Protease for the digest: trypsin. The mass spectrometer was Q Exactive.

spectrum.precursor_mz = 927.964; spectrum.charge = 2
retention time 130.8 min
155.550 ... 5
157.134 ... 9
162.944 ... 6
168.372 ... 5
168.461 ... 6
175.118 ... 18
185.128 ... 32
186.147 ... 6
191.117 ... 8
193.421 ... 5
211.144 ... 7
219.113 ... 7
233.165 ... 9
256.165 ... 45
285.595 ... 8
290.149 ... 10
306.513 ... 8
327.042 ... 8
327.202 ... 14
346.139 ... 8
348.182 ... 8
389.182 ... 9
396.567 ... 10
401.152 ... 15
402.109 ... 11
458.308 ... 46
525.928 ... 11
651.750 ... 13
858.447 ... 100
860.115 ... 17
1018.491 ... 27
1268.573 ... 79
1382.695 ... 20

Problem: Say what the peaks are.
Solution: 157.134 is a2+ | 175.118 is y1+ | 185.128 is b2+ | 191.117 is int. AF-CO | 219.113 is int. AF | 256.165 is b3+ | 290.149 is int. AAF | 327.202 is b4+ | 401.152 is int. PGMD | 458.308 is y4+ | 858.447 is y8+ | 1268.573 is y11+

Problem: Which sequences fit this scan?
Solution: ALAAFLSYC[Carbamidomethyl]PGMDVALR
Confidence: 99%

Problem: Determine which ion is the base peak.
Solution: m/z 858.447 = y8+; the last 8 residues (PGMDVALR), charge 1+.

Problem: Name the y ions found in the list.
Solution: y1, y4, y8 and y11.

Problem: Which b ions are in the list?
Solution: b2, b3 and b4.

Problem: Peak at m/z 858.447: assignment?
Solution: m/z 858.447 is due to y8+, that is, the last 8 residues (PGMDVALR), charge 1+.